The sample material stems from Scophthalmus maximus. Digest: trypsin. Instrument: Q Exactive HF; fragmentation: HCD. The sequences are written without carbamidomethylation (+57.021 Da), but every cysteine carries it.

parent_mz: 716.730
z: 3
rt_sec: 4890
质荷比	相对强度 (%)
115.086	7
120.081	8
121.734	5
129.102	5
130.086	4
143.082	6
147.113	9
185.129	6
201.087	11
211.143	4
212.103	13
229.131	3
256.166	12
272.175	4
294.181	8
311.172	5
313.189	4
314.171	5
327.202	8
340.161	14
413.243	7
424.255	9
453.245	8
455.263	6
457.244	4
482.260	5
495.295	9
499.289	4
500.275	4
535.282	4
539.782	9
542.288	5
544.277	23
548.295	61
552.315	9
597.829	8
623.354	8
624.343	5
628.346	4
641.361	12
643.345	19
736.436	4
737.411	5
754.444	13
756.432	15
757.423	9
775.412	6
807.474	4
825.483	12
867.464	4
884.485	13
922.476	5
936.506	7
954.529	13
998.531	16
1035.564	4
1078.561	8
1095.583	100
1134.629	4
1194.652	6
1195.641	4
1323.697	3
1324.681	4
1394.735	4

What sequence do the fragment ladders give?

Precursor neutral mass is 2147.168 Da (m/z 716.730, charge state 3+).

y series, C-terminal residue first, counted from water plus a proton (19.018):
y1 147.113: +128.095 = K
y2 294.181: +147.068 = F
y3 457.244: +163.063 = Y
y4 544.277: +87.033 = S
y5 643.345: +99.068 = V
y6 756.432: +113.087 = L/I
y7 884.485: +128.053 = Q
y8 998.531: +114.046 = N
y9 1095.583: +97.052 = P
y10 1194.652: +99.069 = V
y11 1323.697: +129.045 = E
y12 1394.735: +71.038 = A
The gap from the last y ion to the whole peptide (MH+) is 753.44, which corresponds to an unread stretch

b ladder, read from the N-terminal end, beginning with a proton (1.007):
b2 143.082: +142.075 = perhaps A + A
b3 256.166: +113.084 = L/I
b4 327.202: +71.036 = A
b5 455.263: +128.061 = Q
b6 542.288: +87.025 = S
b7 641.361: +99.073 = V
b8 754.444: +113.083 = L/I
b9 825.483: +71.039 = A
b10 954.529: +129.046 = E

From these steps alone: [142.075]LAQSVLAEVPNQLVSYFK. I and L are not distinguished.

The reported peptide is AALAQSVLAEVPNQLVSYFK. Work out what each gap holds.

142.075 = AA (calculated 142.074)
Whole peptide: calculated 2147.163 Da, measured 2147.168.

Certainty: 0.99
Annotated peaks:
  115.086 a2
  120.081 imm(F)
  129.102 y1-H2O
  130.086 y1-NH3
  143.082 b2
  147.113 y1
  185.129 internal AL
  201.087 internal AE
  212.103 internal PN
  256.166 b3
  294.181 y2
  311.172 internal VPN
  313.189 internal LAQ
  314.171 internal LAE
  327.202 b4
  340.161 internal PNQ
  453.245 internal PNQL
  455.263 b5
  457.244 y3
  539.782 y9-NH3²⁺
  542.288 b6
  544.277 y4
  548.295 y9²⁺
  552.315 internal PNQLV
  597.829 y10²⁺
  623.354 b7-H2O
  641.361 b7
  643.345 y5
  736.436 b8-H2O
  754.444 b8
  756.432 y6
  807.474 b9-H2O
  825.483 b9
  867.464 y7-NH3
  884.485 y7
  936.506 b10-H2O
  954.529 b10
  998.531 y8
  1078.561 y9-NH3
  1095.583 y9
  1194.652 y10
  1323.697 y11
  1394.735 y12
Another precursor seems to contribute: WIVLFPEGGFLR [z=2] - y7 775.412, y8 922.476, y9 1035.564, y10 1134.629